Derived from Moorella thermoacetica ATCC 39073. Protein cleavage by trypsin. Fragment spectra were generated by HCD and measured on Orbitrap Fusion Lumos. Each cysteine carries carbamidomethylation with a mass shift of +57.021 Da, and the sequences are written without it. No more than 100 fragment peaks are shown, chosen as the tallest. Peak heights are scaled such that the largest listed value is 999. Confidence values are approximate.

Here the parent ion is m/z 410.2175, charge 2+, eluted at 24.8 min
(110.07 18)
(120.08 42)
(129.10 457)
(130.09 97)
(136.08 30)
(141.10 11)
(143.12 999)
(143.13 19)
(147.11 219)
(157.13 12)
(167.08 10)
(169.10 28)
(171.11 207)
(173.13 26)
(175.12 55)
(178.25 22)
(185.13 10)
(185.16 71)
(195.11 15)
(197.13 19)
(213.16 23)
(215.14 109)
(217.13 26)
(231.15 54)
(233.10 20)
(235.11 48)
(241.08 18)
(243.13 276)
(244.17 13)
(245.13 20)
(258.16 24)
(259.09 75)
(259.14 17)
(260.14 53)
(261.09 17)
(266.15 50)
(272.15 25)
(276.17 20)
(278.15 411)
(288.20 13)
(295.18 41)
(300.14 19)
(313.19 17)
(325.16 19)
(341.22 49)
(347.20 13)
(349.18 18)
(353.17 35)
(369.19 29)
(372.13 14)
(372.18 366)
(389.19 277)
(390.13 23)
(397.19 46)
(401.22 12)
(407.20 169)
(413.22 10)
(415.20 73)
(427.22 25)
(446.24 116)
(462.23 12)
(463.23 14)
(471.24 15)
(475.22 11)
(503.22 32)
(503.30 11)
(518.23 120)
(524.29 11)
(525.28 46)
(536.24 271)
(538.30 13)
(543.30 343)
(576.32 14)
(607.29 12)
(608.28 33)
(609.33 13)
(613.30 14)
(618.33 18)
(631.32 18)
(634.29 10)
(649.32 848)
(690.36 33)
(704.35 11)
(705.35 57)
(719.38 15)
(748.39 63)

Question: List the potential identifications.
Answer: {"AVLEEMK": 0.99}

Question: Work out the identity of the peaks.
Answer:
ion	m/z
y1-H2O	129.10
y1-NH3	130.09
a2	143.12
y1	147.11
b2	171.11
internal-VL-CO	185.16
internal-VL	213.16
internal-LE-CO	215.14
internal-EM-CO	233.10
internal-EE-H2O	241.08
internal-LE	243.13
internal-EE	259.09
y2-H2O	260.14
internal-EM	261.09
y2	278.15
y5++	325.16
internal-LEE	372.18
y3-H2O	389.19
internal-EEM	390.13
prec-H2O++	401.22
y3	407.20
internal-VLEE	471.24
internal-LEEM	503.22
y4-H2O	518.23
y4	536.24
y5-H2O	631.32
y5	649.32
y6	748.39

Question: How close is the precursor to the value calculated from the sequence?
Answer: The calculated value is m/z 410.2177, and the resulting error is -0.4 ppm.

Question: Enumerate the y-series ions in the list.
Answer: y1, y2, y3, y4, y5 and y6.

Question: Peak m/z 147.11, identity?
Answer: The peak at m/z 147.11 is the ion y1, which here means the last residue (K), charge 1+.

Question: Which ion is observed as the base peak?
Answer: The peak at m/z 143.12 belongs to a2, i.e. the first 2 residues (AV), charge 1+, minus CO.